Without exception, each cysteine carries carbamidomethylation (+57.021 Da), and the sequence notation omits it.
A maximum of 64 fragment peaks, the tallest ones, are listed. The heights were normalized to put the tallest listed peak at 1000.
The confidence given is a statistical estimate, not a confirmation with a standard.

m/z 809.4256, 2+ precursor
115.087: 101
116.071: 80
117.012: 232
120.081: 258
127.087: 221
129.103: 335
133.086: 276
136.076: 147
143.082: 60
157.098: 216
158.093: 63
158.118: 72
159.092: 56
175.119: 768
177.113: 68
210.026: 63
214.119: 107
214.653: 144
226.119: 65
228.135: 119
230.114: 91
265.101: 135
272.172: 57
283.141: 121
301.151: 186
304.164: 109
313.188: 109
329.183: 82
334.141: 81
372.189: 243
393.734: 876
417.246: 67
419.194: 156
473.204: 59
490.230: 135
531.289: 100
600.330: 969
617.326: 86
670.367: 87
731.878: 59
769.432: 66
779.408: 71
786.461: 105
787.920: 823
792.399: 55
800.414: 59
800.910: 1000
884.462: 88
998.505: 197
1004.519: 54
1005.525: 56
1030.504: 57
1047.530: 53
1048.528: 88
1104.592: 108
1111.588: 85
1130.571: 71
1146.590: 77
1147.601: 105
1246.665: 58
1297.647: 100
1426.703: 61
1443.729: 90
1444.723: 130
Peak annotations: 120.081 [immonium F], 129.103 [a1], 157.098 [b1], 158.093 [y1-NH3], 175.119 [y1], 228.135 [internal LN], 304.164 [b2], 334.141 [internal FDA], 393.734 [y6++], 417.246 [y3], 419.194 [b3], 490.230 [b4], 531.289 [y4], 600.330 [y10++], 670.367 [y5-NH3], 769.432 [y6-NH3], 786.461 [y6], 800.414 [precursor-H2O++], 800.910 [precursor-NH3++], 884.462 [y7-NH3], 998.505 [y8-NH3], 1111.588 [y9-NH3], 1297.647 [b11-NH3], 1426.703 [b12-NH3], 1443.729 [b12], 1444.723 [y12-NH3]
Call: (carb)-IFDALNDVRNLER, 90%
Error: +5.9 ppm
Share of listed intensity explained: 58%
Backbone bonds with an ion: 8 of 12
Organism: Candidatus Nitrospira

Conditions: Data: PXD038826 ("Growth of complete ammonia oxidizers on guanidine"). Organism of origin: Candidatus Nitrospira inopinata. The proteins were cleaved with trypsin. The mass spectrometer used was Q Exactive HF, with HCD as the fragmentation method.